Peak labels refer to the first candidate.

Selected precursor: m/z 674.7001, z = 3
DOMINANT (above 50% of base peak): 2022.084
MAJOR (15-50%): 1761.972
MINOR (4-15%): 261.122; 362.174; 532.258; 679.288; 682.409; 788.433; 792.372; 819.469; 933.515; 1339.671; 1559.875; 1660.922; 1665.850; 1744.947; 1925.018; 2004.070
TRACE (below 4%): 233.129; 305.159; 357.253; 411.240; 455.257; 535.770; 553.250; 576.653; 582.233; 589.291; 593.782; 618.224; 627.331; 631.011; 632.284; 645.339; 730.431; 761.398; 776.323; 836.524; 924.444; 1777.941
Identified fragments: 357.253 (y(3)), 682.409 (y(6)), 819.469 (y(7)), 933.515 (y(8)), 1559.875 (y(14)), 1660.922 (y(15)), 1761.972 (y(16)), 1925.018 (y(17)), 261.122 (b(2)), 362.174 (b(3)), 679.288 (b(6)), 792.372 (b(7)), 1665.850 (b(15)), 1744.947 (y(16)-NH3), 233.129 (a(2)), 2022.084 (p)
Likeliest peptide: PYTTTDLILANHPVELPK
Reliability: confident, 99%
Also possible: none
Formula: C93H148N22O28; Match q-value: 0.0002; Protein: beta-galactosidase (Amuc_0824, B2UQC2); Location: 1037-1054; Observed mass: 2021.078 Da; Residues the ladder does not order: T5-D6, I8-A10, P13-E15, L16-K18

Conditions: Species: Akkermansia muciniphila ATCC BAA-835. Experimental condition: strain: ATCC BAA-835; treatment: monoculture; medium: BHI base medium; material: cell pellet; time: 24 h. Peptides were produced with trypsin as the protease. The peptides were measured on timsTOF Pro.